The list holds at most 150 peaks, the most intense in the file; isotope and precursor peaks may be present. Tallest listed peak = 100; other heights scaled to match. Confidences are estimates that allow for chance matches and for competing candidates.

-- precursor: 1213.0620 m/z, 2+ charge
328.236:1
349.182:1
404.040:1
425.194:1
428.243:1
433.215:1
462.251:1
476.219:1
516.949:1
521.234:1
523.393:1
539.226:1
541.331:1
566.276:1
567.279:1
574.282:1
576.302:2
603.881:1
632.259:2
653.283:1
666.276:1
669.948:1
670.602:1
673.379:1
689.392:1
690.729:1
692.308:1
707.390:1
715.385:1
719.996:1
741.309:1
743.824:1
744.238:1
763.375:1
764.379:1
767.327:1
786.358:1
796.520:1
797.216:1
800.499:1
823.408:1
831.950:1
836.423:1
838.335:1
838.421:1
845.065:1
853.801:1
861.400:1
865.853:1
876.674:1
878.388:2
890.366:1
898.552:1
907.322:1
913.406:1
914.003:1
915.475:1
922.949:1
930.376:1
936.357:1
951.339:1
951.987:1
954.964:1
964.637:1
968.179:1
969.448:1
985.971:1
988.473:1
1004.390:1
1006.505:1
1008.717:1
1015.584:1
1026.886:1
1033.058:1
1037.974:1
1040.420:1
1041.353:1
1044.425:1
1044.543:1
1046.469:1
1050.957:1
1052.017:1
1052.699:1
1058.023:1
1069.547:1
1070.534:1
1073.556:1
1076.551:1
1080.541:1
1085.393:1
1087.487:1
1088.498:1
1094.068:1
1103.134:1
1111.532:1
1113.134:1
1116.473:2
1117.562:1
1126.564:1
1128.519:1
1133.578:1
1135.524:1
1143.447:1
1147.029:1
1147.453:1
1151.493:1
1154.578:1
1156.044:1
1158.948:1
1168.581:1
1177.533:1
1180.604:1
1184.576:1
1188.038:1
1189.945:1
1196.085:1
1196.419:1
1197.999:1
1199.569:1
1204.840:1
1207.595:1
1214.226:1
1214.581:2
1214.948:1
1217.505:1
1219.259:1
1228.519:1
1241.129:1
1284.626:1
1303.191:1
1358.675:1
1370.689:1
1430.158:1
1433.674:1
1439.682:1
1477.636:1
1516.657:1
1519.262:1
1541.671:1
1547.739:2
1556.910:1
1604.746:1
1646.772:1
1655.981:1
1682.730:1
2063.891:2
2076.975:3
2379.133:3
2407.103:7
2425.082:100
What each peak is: [(349.18, "y3"), (576.30, "y5"), (689.39, "y6"), (836.42, "y7"), (1207.60, "y10"), (1547.74, "y13"), (521.23, "b6"), (878.39, "b9"), (1433.67, "y12-NH3"), (632.26, "b7-H2O")]
Top candidate: SGFAGTEIDPENEELM(+15.99)LNISSR [60%]; or something unlisted [40%]

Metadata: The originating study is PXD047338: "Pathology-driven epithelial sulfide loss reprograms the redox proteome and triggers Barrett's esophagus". Biological source: Homo sapiens. Conditions of this sample: material: esophageal biopsy. The proteins underwent trypsin digestion. Run on timsTOF Pro 2.